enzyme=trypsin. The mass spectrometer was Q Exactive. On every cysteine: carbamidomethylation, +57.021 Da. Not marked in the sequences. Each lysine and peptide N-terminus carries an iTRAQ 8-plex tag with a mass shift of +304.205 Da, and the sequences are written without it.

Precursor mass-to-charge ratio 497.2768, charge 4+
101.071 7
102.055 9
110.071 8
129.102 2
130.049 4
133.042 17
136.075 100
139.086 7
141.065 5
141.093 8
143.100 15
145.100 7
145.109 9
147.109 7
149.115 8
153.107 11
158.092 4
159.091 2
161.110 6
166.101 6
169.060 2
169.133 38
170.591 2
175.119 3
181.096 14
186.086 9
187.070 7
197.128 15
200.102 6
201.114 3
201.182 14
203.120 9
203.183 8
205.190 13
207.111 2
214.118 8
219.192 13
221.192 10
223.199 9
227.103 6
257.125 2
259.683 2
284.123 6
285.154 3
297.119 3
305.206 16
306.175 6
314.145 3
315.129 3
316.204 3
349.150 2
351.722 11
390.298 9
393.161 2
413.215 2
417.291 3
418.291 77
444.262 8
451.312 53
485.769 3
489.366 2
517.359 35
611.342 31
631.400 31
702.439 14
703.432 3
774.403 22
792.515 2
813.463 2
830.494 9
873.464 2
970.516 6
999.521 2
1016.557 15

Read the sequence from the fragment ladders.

Given a precursor m/z of 497.2768 and a charge of 4+, the neutral mass equals 1985.078 Da.

Stepping through the y ions from the C-terminus, beginning from water plus a proton (19.018):
y1 451.312: +432.294 = K(+304.21)
y2 611.342: +160.030 = C(+57.02)
y3 774.403: +163.061 = Y
y4 873.464: +99.061 = V
y5 970.516: +97.052 = P
Remainder from the last y ion to MH+: 1015.57 = an unresolved gap

The b series goes from the N-terminus, and its starting value is a proton (1.007):
b1 418.291: +417.284 = L/I with the terminal +304.21
b2 517.359: +99.068 = V
b3 631.400: +114.041 = N
b4 702.439: +71.039 = A
b5 830.494: +128.055 = Q
b 1016.557: +186.063 = maybe W, or A + D, or E + G; order not shown

Reading, N- to C-terminus: LVNAQ<186.063>PVYCK (unresolved stretches are given as masses). Read L as L or I.

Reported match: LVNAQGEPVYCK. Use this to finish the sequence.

186.063 = GE (calculated 186.064)
Whole peptide: calculated 1985.087 Da, measured 1985.078.

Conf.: 99%
Fragment annotation:
- imm(Q), 101.071
- imm(E), 102.055
- imm(C(cam)), 133.042
- imm(Y), 136.075
- internal NA-28, 158.092
- internal GE-18, 169.060
- internal PV-28, 169.133
- internal NA, 186.086
- internal GE, 187.070
- internal PV, 197.128
- internal AQ, 200.102
- internal VN, 214.118
- internal GEP, 284.123
- internal VNA, 285.154
- y2^2, 306.175
- internal NAQ, 314.145
- internal QGE, 315.129
- a1, 390.298
- b1, 418.291
- y1, 451.312
- y5^2, 485.769
- a2, 489.366
- b2, 517.359
- y2, 611.342
- b3, 631.400
- b4, 702.439
- y3, 774.403
- b5-17, 813.463
- b5, 830.494
- y4, 873.464
- y5, 970.516
- b7-17, 999.521
- b7, 1016.557